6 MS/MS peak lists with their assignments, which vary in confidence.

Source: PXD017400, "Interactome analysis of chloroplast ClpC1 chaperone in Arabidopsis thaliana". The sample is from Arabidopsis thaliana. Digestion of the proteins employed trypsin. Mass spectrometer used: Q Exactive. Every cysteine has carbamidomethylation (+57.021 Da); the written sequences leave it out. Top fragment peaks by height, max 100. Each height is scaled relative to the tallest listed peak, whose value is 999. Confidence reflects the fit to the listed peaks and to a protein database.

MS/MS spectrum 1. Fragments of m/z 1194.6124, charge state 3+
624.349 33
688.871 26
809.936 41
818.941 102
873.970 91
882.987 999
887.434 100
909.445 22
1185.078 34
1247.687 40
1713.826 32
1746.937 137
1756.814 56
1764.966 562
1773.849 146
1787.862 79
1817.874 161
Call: TGECIRTHDFYRPIASIAFHAGGELLAVASGHK, probability 60% or anything else, probability 40%
Measured neutral mass: 3580.815 Da
Peak assignments: {"y18-H2O++": 873.970, "y18++": 882.987, "b15++": 909.445, "y24-H2O++": 1247.687, "y18-H2O": 1746.937, "y18": 1764.966, "b15": 1817.874}

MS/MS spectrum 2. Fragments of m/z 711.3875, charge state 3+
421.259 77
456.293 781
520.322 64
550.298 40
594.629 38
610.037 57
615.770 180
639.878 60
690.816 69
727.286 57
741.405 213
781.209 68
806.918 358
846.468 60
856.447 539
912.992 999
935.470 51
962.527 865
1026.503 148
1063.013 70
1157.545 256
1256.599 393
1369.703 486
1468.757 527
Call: AHVIVMGATNRPNSIDPALR, probability 90%
PTMs: none | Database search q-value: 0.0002 | Measured neutral mass: 2131.141 Da
Peak assignments: {"b4": 421.259, "y4": 456.293, "b5": 520.322, "y14++": 741.405, "y15++": 806.918, "y16++": 856.447, "y17++": 912.992, "y18++": 962.527}

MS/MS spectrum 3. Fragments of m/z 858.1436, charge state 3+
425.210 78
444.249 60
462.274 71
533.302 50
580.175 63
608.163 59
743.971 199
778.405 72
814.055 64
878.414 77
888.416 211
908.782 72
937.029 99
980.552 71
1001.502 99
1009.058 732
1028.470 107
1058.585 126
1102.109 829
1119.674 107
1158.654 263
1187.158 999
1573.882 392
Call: AQGLSVGSSLVEEDKLELATTLLAK, probability 90%
PTMs: none | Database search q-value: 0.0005 | Measured neutral mass: 2571.409 Da
Peak assignments: {"y17++": 937.029, "y18++": 980.552, "y19++": 1009.058, "y20++": 1058.585, "y21++": 1102.109, "y22++": 1158.654, "y23++": 1187.158, "y14": 1573.882}

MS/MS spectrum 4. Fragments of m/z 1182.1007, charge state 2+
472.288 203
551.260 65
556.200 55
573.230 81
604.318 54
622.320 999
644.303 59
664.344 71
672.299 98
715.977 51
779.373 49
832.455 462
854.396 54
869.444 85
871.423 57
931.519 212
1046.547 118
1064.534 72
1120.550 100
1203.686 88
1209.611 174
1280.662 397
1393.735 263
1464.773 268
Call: WVDGDVVQALAYDVPIPGYGTK, probability 90%
PTMs: none | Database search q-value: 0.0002 | Measured neutral mass: 2362.187 Da
Peak assignments: {"b5": 573.230, "y6": 622.320, "a6": 644.303, "b6": 672.299, "y8": 832.455, "y9": 931.519, "y10": 1046.547, "y11": 1209.611, "y12": 1280.662, "y13": 1393.735, "y14": 1464.773}

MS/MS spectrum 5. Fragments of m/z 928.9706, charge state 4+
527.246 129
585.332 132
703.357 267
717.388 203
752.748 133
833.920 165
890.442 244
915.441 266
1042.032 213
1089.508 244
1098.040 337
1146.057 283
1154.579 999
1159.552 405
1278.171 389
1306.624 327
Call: DKLLDGSGEPFFVLNSDVISEYPLKEM(+15.99)LEFHK, probability 90%
PTMs: oxidation on M27 | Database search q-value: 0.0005 | Source protein: Mannose-1-phosphate guanylyltransferase 1 (CYT1, O22287) | Measured neutral mass: 3711.853 Da
Peak assignments: {"b5": 585.332, "b13++": 703.357, "y13++": 833.920, "y14++": 890.442, "b9": 915.441, "y18-NH3++": 1089.508, "y18++": 1098.040, "y19-NH3++": 1146.057, "y19++": 1154.579, "b11": 1159.552, "b12": 1306.624}

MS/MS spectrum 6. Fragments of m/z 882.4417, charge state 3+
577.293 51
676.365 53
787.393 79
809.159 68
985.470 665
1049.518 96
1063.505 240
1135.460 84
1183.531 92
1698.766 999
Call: VFTTAGVPIEWEEHYVGTEIDPR, probability 60% or anything else, probability 40%
Measured neutral mass: 2644.303 Da
Peak assignments: {"b6": 577.293, "b7": 676.365, "y7": 787.393, "y16++": 985.470, "y9": 1049.518, "y18++": 1063.505}